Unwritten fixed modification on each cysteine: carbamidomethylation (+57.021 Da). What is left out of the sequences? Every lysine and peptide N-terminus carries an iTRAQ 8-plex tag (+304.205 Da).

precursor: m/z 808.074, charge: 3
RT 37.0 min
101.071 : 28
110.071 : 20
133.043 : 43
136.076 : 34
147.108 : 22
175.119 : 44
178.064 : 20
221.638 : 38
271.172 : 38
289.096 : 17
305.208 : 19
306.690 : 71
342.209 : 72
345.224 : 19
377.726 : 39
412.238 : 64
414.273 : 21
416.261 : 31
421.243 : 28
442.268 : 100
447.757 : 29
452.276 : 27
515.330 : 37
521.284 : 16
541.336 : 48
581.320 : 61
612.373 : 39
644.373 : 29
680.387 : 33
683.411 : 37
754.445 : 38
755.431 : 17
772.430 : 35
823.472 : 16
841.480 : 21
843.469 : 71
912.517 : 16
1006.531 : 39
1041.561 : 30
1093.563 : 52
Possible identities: {"HVAAASAECQSYAQEVAGLR": 0.99}
Theoretical neutral mass: 2421.2014 Da
Backbone bonds with an ion: 17 of 19
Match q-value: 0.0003
Measured neutral mass: 2421.200 Da
Stretches of unproven order: C9-Q10, G18-L19
Peaks accounted for:
m/z 101.071: immonium Q
m/z 110.071: immonium H
m/z 133.043: immonium C(cam)
m/z 136.076: immonium Y
m/z 175.119: y1
m/z 221.638: b1(2+)
m/z 271.172: b2(2+)
m/z 289.096: CQ internal
m/z 306.690: b3(2+)
m/z 342.209: b4(2+)
m/z 345.224: y3
m/z 377.726: b5(2+)
m/z 412.238: b6-H2O(2+)
m/z 414.273: a1
m/z 416.261: y4
m/z 421.243: b6(2+)
m/z 442.268: b1
m/z 447.757: b7-H2O(2+)
m/z 515.330: y5
m/z 521.284: b8(2+)
m/z 541.336: b2
m/z 612.373: b3
m/z 644.373: y6
m/z 683.411: b4
m/z 754.445: b5
m/z 772.430: y7
m/z 823.472: b6-H2O
m/z 841.480: b6
m/z 843.469: y8
m/z 912.517: b7
m/z 1006.531: y9
m/z 1041.561: b8
m/z 1093.563: y10

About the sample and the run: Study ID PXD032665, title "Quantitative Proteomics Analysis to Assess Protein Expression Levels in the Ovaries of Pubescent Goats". Sample source (organism): Capra hircus. Sample conditions: strain: Anhui white goat; material: ovary; itraq mix: prepubertal and pubertal ovaries. Digestion of the proteins employed trypsin. Instrument for these spectra: Q Exactive HF.